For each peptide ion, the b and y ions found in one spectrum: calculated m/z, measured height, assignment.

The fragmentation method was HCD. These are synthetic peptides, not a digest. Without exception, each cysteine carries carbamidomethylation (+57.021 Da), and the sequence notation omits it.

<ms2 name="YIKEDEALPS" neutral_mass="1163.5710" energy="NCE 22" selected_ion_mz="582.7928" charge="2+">
<mass_to_charge>203.103 277.155 316.187 405.250 425.203 481.745 516.266 530.271 534.292 649.319 778.362 849.399 888.431 962.483</mass_to_charge>
<abundance>1000 14 25 3 9 15 6 16 3 7 11 80 32 773</abundance>
<ion>"y(2)" "b(2)" "y(3)" "b(3)" "b(7)++" "b(8)++" "y(5)" "b(9)++" "b(4)" "b(5)" "b(6)" "b(7)" "y(8)" "b(8)"</ion>
</ms2>

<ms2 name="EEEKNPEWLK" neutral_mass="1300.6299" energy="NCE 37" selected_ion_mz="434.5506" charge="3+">
<mass_to_charge>147.113 259.092 260.197 336.689 446.276 457.758 522.280 575.319 630.273 672.372 727.326 786.414</mass_to_charge>
<abundance>1000 56 675 366 605 13 11 345 32 449 15 75</abundance>
<ion>"y(1)" "b(2)" "y(2)" "y(5)++" "y(3)" "y(7)++" "y(8)++" "y(4)" "b(5)" "y(5)" "b(6)" "y(6)"</ion>
</ms2>

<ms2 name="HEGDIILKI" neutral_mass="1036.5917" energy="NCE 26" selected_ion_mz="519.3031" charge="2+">
<mass_to_charge>132.102 260.197 267.109 324.130 333.166 373.281 389.708 439.157 453.756 486.365 552.241 599.449 665.325 771.497 778.409 900.540 906.504</mass_to_charge>
<abundance>31 393 168 8 17 119 19 97 30 15 196 41 665 169 1000 125 46</abundance>
<ion>"y(1)" "y(2)" "b(2)" "b(3)" "b(6)++" "y(3)" "b(7)++" "b(4)" "b(8)++" "y(4)" "b(5)" "y(5)" "b(6)" "y(7)" "b(7)" "y(8)" "b(8)"</ion>
</ms2>

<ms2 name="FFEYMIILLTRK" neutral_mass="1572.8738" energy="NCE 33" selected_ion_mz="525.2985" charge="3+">
<mass_to_charge>147.113 259.176 295.144 303.214 315.719 372.261 404.262 424.187 428.803 494.323 517.346 575.854 587.250 630.430 640.376 713.910 718.291 743.514 831.375 856.598 987.638 1150.702</mass_to_charge>
<abundance>297 25 202 57 65 66 327 57 67 121 667 159 79 1000 229 123 82 845 48 340 217 77</abundance>
<ion>"y(1)" "y(4)++" "b(2)" "y(2)" "y(5)++" "y(6)++" "y(3)" "b(3)" "y(7)++" "y(8)++" "y(4)" "y(9)++" "b(4)" "y(5)" "y(10)++" "y(11)++" "b(5)" "y(6)" "b(6)" "y(7)" "y(8)" "y(9)"</ion>
</ms2>

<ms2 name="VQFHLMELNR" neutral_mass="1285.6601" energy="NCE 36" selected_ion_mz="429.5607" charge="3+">
<mass_to_charge>175.119 228.134 256.634 289.162 402.246 456.740 512.262 530.274 531.289 625.346 662.329 775.413 912.472 1059.540</mass_to_charge>
<abundance>317 92 14 86 286 198 59 12 319 17 1000 959 260 12</abundance>
<ion>"y(1)" "b(2)" "b(4)++" "y(2)" "y(3)" "y(7)++" "b(4)" "y(8)++" "y(4)" "b(5)" "y(5)" "y(6)" "y(7)" "y(8)"</ion>
</ms2>